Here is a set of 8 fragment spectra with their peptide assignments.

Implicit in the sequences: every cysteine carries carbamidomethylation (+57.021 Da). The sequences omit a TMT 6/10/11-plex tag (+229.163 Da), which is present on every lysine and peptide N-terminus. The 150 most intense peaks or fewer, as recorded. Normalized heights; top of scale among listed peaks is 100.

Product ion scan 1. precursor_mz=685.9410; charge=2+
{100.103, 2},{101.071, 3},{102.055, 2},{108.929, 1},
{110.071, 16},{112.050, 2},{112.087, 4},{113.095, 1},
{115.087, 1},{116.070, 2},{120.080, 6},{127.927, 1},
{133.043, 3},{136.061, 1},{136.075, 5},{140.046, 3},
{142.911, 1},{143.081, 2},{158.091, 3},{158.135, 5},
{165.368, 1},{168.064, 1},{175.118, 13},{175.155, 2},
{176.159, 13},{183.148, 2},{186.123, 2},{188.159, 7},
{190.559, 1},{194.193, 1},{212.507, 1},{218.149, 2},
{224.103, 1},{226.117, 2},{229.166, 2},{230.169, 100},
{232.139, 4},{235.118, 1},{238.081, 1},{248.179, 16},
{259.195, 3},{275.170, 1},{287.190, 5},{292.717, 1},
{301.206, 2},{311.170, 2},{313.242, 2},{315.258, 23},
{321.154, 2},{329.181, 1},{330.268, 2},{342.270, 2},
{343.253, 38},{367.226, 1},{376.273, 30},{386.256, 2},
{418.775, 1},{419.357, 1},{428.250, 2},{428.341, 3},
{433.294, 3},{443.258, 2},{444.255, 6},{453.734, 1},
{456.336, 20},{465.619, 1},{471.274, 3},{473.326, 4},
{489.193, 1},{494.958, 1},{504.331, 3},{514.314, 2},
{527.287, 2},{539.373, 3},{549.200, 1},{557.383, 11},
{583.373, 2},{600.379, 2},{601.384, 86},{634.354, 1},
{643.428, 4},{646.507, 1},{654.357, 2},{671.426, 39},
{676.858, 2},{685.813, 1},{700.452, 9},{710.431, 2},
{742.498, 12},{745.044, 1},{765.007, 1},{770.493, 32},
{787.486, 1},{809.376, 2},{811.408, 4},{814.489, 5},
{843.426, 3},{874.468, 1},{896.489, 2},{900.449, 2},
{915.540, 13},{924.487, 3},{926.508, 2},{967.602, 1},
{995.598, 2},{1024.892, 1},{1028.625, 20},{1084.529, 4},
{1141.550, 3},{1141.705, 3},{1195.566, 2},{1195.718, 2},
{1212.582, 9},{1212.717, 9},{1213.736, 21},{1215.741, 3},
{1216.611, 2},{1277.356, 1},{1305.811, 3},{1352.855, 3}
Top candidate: ILTNVPQK
Probability: 99%
Protein match: BIG2 domain-containing protein (NEMVEDRAFT_v1g243793, A7S9N9)
Organism: Nematostella vectensis
What each peak is:
230.169,whole tag
601.384,y3
671.426,b4
343.253,b1
770.493,b5
376.273,y1
315.258,a1
1028.625,y7
456.336,b2
915.540,y6
742.498,a5
557.383,b3
700.452,y4
814.489,y5
643.428,a4
504.331,y2
101.071,Q immonium
428.341,a2
539.373,b3-H2O
226.117,internal PQ
311.170,internal NVP
583.373,y3-H2O
995.598,b7
428.250,internal LTNV
967.602,a7
329.181,internal LTN

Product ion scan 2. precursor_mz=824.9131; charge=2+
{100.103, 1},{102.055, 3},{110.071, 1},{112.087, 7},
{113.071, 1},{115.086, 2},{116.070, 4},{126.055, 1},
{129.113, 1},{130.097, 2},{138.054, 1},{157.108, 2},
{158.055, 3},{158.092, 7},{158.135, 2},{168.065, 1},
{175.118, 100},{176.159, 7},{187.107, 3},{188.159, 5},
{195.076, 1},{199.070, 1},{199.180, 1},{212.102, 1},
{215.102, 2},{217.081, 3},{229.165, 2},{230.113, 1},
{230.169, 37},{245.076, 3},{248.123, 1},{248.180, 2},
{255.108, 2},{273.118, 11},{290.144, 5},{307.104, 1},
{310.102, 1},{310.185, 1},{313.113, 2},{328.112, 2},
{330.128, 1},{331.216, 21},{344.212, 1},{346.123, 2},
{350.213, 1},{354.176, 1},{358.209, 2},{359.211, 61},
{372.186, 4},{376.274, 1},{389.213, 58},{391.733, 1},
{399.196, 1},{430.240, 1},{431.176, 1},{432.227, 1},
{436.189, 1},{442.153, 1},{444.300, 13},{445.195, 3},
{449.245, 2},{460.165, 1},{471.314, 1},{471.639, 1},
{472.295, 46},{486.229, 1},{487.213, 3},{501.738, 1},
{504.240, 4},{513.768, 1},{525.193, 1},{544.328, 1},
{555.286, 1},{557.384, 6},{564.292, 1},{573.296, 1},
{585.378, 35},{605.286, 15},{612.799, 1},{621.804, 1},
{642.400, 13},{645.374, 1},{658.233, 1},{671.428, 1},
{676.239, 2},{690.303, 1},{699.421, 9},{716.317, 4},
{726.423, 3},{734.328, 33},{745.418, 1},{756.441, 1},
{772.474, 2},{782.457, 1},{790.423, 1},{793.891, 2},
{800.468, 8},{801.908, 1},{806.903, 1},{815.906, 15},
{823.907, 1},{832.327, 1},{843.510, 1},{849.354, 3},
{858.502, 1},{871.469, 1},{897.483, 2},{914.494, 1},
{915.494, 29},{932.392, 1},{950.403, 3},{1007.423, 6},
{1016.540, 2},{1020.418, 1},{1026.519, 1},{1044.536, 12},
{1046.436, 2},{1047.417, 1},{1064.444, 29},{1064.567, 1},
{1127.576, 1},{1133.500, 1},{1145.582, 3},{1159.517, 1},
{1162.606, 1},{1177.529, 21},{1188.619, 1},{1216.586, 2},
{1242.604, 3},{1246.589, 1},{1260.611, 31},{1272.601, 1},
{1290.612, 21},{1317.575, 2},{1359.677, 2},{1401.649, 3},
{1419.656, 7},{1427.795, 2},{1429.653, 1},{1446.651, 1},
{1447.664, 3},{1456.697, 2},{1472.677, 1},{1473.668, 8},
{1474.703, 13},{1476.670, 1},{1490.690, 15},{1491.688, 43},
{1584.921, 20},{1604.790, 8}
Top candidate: ELLGGTDETDVDR
Probability: 99%
Protein match: Glucosidase 2 subunit beta (NEMVEDRAFT_v1g245724, A7SJQ2)
Organism: Nematostella vectensis
What each peak is:
175.118,y1
359.211,b1
389.213,y3
472.295,b2
230.169,whole tag
585.378,b3
734.328,y6
1260.611,b10
915.494,b7
1064.444,y10
331.216,a1
1177.529,y11
1290.612,y12
815.906,p-H2O²⁺
605.286,y5
444.300,a2
1474.703,b12
642.400,b4
1044.536,b8
273.118,y2-NH3
699.421,b5
800.468,b6
112.087,R-NH3 immonium
158.092,y1-NH3
1007.423,y9
557.384,a3
290.144,y2
716.317,y6-H2O
504.240,y4
372.186,y3-NH3
217.081,internal TD
1145.582,b9
487.213,y4-NH3
849.354,y7
1242.604,b10-H2O
187.107,internal DV-CO
445.195,internal ETDV
950.403,y8
102.055,E immonium
245.076,internal DE
1359.677,b11
215.102,internal DV
328.112,internal TDE-H2O
157.108,y1-H2O
346.123,internal TDE
897.483,b7-H2O
1016.540,a8
1456.697,b12-H2O
772.474,a6
1046.436,y10-H2O
1272.601,y12-H2O
832.327,y7-NH3
330.128,internal DVD
1159.517,y11-H2O
782.457,b6-H2O
1047.417,y10-NH3
1026.519,b8-H2O
129.113,R immonium
932.392,y8-H2O
199.070,internal TD-H2O
486.229,y4-H2O
1127.576,b9-H2O
671.428,a5
431.176,internal TDVD

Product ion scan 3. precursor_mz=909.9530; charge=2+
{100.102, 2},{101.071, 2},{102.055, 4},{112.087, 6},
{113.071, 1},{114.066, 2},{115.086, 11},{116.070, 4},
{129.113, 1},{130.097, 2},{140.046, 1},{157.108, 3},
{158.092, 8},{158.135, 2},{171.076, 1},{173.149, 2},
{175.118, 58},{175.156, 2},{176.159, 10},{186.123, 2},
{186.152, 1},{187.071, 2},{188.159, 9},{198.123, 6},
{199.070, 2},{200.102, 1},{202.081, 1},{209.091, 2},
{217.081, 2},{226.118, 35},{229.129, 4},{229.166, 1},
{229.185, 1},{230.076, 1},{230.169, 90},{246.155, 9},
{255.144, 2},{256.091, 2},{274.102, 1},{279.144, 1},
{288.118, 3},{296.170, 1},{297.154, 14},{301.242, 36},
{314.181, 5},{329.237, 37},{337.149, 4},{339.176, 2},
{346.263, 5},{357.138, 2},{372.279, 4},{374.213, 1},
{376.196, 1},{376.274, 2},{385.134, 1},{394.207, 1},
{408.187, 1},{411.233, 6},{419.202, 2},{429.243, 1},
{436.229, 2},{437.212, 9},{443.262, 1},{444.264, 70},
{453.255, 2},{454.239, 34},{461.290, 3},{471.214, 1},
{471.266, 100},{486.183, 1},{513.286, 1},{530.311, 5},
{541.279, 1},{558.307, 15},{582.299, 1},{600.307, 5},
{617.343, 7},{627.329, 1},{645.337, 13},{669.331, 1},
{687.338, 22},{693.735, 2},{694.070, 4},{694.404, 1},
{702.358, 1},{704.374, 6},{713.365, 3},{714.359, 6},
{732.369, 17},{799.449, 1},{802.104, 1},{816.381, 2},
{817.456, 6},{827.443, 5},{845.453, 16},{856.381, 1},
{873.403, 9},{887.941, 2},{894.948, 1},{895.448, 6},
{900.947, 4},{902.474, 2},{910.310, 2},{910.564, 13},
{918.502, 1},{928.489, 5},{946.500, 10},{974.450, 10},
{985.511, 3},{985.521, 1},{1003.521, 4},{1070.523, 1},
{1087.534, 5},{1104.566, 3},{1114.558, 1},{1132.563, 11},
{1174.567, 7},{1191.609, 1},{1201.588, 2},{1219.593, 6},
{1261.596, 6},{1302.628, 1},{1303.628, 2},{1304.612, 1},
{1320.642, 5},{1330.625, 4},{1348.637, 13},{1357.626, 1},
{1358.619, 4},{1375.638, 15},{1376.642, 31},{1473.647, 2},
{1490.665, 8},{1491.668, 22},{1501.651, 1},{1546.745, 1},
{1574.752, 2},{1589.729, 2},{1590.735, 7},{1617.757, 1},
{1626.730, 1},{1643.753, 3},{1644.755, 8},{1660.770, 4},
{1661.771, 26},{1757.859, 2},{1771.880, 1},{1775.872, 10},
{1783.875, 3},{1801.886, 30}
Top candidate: VDNSSLTGESEPQAR
Probability: 99%
Protein match: Sodium/potassium-transporting ATPase subunit alpha (NEMVEDRAFT_v1g245490, A7SII2)
Organism: Nematostella vectensis
What each peak is:
471.266,y4
230.169,whole tag
444.264,b2
175.118,y1
329.237,b1
301.242,a1
226.118,internal PQ
454.239,y4-NH3
687.338,y6
732.369,b5
845.453,b6
1375.638,y13
558.307,b3
297.154,internal PQA
1348.637,b11
645.337,b4
1132.563,b9
946.500,b7
974.450,y9
873.403,y8
246.155,y2
1490.665,y14
158.092,y1-NH3
617.343,a4
1174.567,y11
112.087,R-NH3 immonium
1219.593,b10
704.374,a5
1261.596,y12
198.123,internal PQ-CO
714.359,b5-H2O
817.456,a6
1087.534,y10
827.443,b6-H2O
600.307,y5
928.489,b7-H2O
530.311,a3
1320.642,a11
1003.521,b8
229.129,y2-NH3
102.055,E immonium
1330.625,b11-H2O
1358.619,y13-NH3
900.947,p-H2O²⁺
157.108,y1-H2O
985.511,b8-H2O
288.118,internal TGE
1104.566,a9
816.381,y7
1473.647,y14-NH3
217.081,internal ES
199.070,internal ES-H2O
1201.588,b10-H2O
256.091,internal GES-H2O
187.071,internal GE
453.255,y4-H2O
101.071,Q immonium
374.213,y3
541.279,b3-NH3
200.102,internal QA
856.381,y8-NH3
274.102,internal GES
918.502,a7
669.331,y6-H2O
627.329,b4-H2O
129.113,R immonium
1357.626,y13-H2O
230.076,internal DN
582.299,y5-H2O
202.081,internal NS
1114.558,b9-H2O

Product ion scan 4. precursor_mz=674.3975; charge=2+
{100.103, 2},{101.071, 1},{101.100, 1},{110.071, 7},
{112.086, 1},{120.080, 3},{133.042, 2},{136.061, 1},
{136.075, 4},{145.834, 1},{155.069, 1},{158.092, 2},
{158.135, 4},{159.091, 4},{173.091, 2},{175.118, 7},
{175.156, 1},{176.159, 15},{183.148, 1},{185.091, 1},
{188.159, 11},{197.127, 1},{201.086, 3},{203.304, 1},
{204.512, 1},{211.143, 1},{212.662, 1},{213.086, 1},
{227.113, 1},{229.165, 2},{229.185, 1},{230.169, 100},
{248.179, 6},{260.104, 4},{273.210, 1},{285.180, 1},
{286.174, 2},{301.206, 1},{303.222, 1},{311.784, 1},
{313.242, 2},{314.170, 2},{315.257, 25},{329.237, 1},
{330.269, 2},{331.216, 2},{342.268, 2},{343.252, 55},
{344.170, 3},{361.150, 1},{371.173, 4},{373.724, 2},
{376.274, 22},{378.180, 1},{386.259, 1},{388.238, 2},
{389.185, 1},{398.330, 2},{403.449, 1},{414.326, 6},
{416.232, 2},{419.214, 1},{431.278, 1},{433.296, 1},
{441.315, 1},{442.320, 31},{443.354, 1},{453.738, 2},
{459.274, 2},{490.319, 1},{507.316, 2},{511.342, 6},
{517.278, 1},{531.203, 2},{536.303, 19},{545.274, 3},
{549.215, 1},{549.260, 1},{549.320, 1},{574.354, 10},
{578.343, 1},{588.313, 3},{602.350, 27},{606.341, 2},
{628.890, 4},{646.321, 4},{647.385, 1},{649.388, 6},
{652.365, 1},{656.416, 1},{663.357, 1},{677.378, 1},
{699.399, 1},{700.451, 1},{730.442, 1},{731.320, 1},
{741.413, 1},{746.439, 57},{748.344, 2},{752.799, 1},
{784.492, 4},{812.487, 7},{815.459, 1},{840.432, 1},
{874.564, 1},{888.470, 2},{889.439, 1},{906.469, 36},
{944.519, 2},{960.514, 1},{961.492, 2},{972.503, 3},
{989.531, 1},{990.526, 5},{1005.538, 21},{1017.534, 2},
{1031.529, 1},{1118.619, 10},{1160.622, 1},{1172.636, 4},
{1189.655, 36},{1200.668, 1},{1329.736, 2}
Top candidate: LVCPLCK
Probability: 99%
What each peak is:
230.169,whole tag
746.439,y4
343.252,b1
906.469,y5
442.320,b2
602.350,b3
315.257,a1
376.274,y1
1005.538,y6
536.303,y2
574.354,a3
812.487,b5
414.326,a2
649.388,y3
371.173,internal CPL
784.492,a5
260.104,internal VC
453.738,y5²⁺
373.724,y4²⁺
531.203,internal CPLC
133.042,C(cam) immonium
889.439,y5-NH3
183.148,internal PL-CO
699.399,b4
211.143,internal PL

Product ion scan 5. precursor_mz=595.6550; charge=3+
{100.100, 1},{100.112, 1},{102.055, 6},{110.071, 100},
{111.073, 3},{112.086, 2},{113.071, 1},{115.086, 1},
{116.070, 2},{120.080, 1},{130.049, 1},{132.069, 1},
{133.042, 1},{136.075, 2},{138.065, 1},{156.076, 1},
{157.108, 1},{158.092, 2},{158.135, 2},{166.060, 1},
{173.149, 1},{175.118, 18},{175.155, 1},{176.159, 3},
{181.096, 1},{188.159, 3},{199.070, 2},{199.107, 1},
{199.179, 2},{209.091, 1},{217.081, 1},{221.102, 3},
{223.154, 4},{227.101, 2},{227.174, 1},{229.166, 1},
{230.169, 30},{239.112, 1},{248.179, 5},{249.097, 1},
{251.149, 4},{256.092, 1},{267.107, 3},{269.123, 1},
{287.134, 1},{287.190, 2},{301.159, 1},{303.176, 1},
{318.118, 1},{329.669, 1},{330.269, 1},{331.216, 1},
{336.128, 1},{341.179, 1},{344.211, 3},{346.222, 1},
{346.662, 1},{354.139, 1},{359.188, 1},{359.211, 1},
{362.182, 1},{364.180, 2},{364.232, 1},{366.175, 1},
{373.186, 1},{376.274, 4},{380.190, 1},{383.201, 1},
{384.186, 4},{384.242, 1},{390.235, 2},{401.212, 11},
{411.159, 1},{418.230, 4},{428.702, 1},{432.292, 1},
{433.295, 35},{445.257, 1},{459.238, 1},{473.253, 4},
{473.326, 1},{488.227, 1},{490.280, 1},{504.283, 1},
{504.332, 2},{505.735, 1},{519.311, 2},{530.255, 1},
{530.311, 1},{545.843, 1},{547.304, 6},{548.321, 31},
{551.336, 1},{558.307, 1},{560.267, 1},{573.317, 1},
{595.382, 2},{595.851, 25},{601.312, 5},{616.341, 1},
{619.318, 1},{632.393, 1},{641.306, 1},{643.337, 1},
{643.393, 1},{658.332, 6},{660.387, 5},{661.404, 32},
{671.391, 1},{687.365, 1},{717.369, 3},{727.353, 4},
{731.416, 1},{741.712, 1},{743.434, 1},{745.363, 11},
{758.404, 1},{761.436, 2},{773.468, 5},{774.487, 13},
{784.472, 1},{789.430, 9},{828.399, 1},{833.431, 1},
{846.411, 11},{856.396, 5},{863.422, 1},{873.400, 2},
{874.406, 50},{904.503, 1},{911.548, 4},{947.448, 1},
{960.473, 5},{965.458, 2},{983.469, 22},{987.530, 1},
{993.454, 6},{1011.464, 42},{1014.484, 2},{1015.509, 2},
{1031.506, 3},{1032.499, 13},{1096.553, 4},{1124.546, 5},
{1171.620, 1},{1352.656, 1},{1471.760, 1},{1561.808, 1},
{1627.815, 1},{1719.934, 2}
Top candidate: NEQGSEHLIDGK
Probability: 99%
Protein match: carbonic anhydrase (NEMVEDRAFT_v1g121435, A7SKA8)
Organism: Nematostella vectensis
What each peak is:
110.071,H immonium
874.406,b6
1011.464,b7
433.295,y2
661.404,y4
548.321,y3
230.169,whole tag
983.469,a7
774.487,y5
846.411,a6
745.363,b5
658.332,b4
102.055,E immonium
993.454,b7-H2O
1124.546,b8
601.312,b3
856.396,b6-H2O
473.253,b2
223.154,internal HL-CO
376.274,y1
1096.553,a8
727.353,b5-H2O
911.548,y6
251.149,internal HL
344.211,b1
111.073,H immonium 13C
717.369,a5
267.107,internal EH
199.179,internal LI-CO
199.070,internal SE-H2O
445.257,a2
239.112,internal EH-CO
249.097,internal EH-H2O
1352.656,b10
643.393,y4-H2O
573.317,a3
380.190,internal EHL
619.318,b9²⁺
217.081,internal SE
530.311,y3-H2O
362.182,internal EHL-H2O
354.139,internal SEH
411.159,internal GSEH
641.306,b4-NH3
227.174,internal LI
336.128,internal SEH-H2O
364.232,internal HLI

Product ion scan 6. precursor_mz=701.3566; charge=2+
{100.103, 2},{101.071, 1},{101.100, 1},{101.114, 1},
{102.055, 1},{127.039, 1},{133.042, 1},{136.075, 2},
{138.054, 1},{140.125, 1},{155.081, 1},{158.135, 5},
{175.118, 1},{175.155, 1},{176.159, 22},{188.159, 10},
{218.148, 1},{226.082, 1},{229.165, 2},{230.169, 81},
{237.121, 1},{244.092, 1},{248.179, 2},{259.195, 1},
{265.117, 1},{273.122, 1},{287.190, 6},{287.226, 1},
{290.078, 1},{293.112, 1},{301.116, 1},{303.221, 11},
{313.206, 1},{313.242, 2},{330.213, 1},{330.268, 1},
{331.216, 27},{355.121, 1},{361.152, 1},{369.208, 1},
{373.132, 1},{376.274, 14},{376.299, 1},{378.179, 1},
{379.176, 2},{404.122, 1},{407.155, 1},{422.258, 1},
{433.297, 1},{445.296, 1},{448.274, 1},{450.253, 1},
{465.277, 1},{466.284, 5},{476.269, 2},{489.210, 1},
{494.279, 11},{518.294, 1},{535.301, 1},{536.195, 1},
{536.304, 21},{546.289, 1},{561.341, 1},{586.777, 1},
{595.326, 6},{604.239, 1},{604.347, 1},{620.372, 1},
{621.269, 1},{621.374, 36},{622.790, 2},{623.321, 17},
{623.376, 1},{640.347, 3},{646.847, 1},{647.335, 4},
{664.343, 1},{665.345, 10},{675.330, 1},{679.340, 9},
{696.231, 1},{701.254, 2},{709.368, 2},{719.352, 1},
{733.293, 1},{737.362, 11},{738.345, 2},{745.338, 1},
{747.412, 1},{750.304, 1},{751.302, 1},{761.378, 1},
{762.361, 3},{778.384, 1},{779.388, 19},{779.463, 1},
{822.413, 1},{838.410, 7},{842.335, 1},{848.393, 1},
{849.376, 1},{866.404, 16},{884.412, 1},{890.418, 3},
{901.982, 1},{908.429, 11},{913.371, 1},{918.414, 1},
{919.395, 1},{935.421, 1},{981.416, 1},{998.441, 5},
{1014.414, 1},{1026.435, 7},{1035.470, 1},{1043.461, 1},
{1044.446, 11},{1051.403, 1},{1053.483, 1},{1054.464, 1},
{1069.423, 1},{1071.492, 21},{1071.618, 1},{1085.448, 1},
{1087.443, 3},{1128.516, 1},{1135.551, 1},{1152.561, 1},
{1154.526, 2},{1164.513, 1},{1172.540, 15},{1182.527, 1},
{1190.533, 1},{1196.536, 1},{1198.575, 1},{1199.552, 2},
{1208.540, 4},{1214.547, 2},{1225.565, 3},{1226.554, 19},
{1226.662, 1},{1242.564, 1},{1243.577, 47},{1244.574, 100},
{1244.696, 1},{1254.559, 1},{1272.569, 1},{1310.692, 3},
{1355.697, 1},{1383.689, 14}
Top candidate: TYENECK
Probability: 99%
Protein match: Kazal-like domain-containing protein (NEMVEDRAFT_v1g107573, A7S7E5)
Organism: Nematostella vectensis
What each peak is:
230.169,whole tag
331.216,b1
1071.492,y6
536.304,y2
779.388,y4
623.321,b3
866.404,b5
376.274,y1
303.221,a1
737.362,b4
908.429,y5
494.279,b2
665.345,y3
1026.435,b6
838.410,a5
595.326,a3
466.284,a2
998.441,a6
647.335,y3-H2O
890.418,y5-H2O
762.361,y4-NH3
136.075,Y immonium
476.269,b2-H2O
709.368,a4
1054.464,y6-NH3
719.352,b4-H2O
536.195,internal YENE
133.042,C(cam) immonium
404.122,internal NEC
407.155,internal YEN
761.378,y4-H2O
518.294,y2-H2O
848.393,b5-H2O
355.121,internal ENE-H2O
1053.483,y6-H2O
373.132,internal ENE
102.055,E immonium
849.376,b5-NH3

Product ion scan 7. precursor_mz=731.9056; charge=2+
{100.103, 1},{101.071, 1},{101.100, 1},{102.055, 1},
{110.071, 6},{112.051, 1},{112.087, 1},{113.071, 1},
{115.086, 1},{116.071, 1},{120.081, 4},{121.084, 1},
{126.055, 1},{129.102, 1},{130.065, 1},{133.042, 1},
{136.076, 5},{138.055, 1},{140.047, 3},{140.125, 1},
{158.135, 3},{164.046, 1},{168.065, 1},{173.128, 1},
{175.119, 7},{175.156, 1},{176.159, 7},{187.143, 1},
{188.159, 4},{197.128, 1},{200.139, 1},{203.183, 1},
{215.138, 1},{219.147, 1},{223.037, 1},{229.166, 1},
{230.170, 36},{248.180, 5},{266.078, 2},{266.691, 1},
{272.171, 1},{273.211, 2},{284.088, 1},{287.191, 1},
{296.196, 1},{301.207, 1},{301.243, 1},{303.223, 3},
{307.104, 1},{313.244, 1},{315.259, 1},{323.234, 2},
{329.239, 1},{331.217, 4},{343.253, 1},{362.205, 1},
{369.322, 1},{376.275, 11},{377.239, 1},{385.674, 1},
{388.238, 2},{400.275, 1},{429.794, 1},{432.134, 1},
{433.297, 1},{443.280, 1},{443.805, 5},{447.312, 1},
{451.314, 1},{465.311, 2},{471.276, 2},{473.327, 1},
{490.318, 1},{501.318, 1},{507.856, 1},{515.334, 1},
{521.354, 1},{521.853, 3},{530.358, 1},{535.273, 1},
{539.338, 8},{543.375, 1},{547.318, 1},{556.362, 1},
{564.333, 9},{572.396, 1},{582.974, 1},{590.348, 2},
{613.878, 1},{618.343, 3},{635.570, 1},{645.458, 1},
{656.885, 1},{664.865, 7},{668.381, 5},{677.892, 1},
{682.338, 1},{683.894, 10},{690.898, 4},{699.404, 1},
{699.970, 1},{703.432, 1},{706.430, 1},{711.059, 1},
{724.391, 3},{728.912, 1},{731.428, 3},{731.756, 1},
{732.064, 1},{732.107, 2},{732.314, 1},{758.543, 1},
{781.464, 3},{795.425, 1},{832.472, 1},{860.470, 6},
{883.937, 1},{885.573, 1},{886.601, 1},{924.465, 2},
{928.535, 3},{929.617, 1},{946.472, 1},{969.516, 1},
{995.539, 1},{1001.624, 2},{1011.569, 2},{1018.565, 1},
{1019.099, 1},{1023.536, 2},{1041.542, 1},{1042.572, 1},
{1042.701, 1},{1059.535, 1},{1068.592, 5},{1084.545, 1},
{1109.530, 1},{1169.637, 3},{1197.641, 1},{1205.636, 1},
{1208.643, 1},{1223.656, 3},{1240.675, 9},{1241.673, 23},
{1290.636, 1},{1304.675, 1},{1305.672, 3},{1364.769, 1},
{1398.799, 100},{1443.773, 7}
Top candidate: TGM(ox)FLEYK
Probability: 90%
What each peak is:
230.170,whole tag
376.275,y1
539.338,y2
860.470,b6-CH4SO
668.381,y3
1068.592,y7-CH4SO
136.076,Y immonium
331.217,b1
120.081,F immonium
781.464,y4
731.428,b5-CH4SO
303.223,a1
928.535,y5
618.343,b4-CH4SO
388.238,b2
471.276,b3-CH4SO
1023.536,b7-CH4SO
1011.569,y6-CH4SO
924.465,b6
102.055,E immonium
535.273,b3
795.425,b5
121.084,F immonium 13C
682.338,b4

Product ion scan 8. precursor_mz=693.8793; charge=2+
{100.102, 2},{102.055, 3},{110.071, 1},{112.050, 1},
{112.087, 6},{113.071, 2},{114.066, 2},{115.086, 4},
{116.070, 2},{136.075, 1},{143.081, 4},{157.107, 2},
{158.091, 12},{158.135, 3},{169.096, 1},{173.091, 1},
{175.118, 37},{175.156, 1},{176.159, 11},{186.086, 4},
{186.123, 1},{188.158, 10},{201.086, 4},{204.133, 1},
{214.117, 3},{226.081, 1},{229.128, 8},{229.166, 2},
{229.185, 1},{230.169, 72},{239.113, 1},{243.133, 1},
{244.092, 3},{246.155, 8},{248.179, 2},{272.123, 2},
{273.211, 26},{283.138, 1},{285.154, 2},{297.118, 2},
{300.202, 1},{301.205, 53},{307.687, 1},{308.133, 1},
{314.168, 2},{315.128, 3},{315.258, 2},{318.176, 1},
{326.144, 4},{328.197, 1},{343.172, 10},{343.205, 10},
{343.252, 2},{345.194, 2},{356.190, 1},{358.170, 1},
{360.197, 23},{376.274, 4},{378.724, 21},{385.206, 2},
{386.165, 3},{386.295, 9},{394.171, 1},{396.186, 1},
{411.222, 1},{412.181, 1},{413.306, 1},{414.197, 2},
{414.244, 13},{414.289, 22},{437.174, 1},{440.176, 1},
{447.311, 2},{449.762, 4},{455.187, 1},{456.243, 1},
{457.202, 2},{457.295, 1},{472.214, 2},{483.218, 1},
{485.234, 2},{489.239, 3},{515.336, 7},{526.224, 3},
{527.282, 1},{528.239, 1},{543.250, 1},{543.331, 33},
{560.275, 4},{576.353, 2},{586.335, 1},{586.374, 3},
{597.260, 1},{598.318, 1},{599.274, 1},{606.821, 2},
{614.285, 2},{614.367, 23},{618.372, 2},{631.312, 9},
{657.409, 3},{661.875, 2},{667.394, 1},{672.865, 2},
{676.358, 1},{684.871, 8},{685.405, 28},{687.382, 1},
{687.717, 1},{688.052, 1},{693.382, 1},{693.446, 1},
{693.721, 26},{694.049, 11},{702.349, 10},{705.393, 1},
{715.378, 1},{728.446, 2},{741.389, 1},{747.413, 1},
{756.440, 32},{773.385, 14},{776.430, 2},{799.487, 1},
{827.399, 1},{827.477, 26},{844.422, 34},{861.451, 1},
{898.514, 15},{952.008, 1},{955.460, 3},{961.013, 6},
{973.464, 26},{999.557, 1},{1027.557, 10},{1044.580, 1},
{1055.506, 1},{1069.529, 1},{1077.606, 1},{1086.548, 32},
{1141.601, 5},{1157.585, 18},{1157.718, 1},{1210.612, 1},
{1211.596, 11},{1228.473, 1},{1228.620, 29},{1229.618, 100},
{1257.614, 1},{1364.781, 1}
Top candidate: ALEAAAAAENAR
Probability: 99%
Protein match: Junctophilin (NEMVEDRAFT_v1g185329, A7S3X5)
Organism: Nematostella vectensis
What each peak is:
230.169,whole tag
301.205,b1
175.118,y1
844.422,y9
543.331,b3
1086.548,y11
756.440,b6
685.405,b5
973.464,y10
827.477,b7
273.211,a1
360.197,y3
614.367,b4
414.289,b2
898.514,b8
773.385,y8
158.091,y1-NH3
702.349,y7
343.172,y3-NH3
1027.557,b9
631.312,y6
386.295,a2
246.155,y2
684.871,p-H2O²⁺
229.128,y2-NH3
515.336,a3
112.087,R-NH3 immonium
1141.601,b10
201.086,internal EA
115.086,internal AA-CO
143.081,internal AA
186.086,internal NA
560.275,y5
102.055,E immonium
214.117,internal AAA
586.374,a4
657.409,a5
315.128,internal AEN
955.460,y10-H2O
386.165,internal AAEN
489.239,y4
244.092,internal EN
728.446,a6
285.154,internal AAAA
272.123,internal EAA
314.168,internal LEA
157.107,y1-H2O
385.206,internal LEAA
614.285,y6-NH3
297.118,internal AEN-H2O
472.214,y4-NH3
414.197,y9-NH3²⁺
543.250,y5-NH3
827.399,y9-NH3
173.091,internal EA-CO
243.133,internal LE
999.557,a9
799.487,a7
667.394,b5-H2O
226.081,internal EN-H2O
1069.529,y11-NH3

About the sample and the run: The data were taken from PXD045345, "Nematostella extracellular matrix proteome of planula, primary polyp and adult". Sample from Nematostella vectensis. The proteins underwent trypsin digestion. MS/MS acquired on Q Exactive.